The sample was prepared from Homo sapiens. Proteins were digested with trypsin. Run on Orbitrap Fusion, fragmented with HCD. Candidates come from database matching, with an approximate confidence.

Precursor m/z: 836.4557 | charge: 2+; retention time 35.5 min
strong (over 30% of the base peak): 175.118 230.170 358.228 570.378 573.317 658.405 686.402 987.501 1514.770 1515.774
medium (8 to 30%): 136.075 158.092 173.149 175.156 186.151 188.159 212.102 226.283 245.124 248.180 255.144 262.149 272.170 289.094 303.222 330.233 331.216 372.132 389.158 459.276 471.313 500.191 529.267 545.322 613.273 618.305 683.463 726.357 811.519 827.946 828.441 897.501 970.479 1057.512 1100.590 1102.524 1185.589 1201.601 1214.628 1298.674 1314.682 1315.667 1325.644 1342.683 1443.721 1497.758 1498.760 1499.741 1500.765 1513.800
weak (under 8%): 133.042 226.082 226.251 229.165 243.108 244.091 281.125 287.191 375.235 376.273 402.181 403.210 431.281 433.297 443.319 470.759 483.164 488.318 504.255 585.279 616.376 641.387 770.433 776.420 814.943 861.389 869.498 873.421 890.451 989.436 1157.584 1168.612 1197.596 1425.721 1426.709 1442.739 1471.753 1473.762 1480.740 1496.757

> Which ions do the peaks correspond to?
175.118 = y1 | 272.170 = y2 | 403.210 = y3 | 504.255 = y4 | 618.305 = y5 | 861.389 = y7 | 989.436 = y8 | 1102.524 = y9 | 1201.601 = y10 | 1314.682 = y11 | 358.228 = b1 | 471.313 = b2 | 570.378 = b3 | 683.463 = b4 | 811.519 = b5 | 158.092 = y1-NH3 | 255.144 = y2-NH3 | 1480.740 = b11-NH3 | 330.233 = a1 | 443.319 = a2 | 827.946 = parent-NH3 2+ | 230.170 = cleaved tag | 828.441 = parent-NH3 2+ M+1

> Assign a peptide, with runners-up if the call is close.
[TMT6plex]-QIVIQNENTMPR
Probability correct: 0.99
Next best: none

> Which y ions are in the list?
y1, y2, y3, y4, y5, y7, y8, y9, y10 and y11.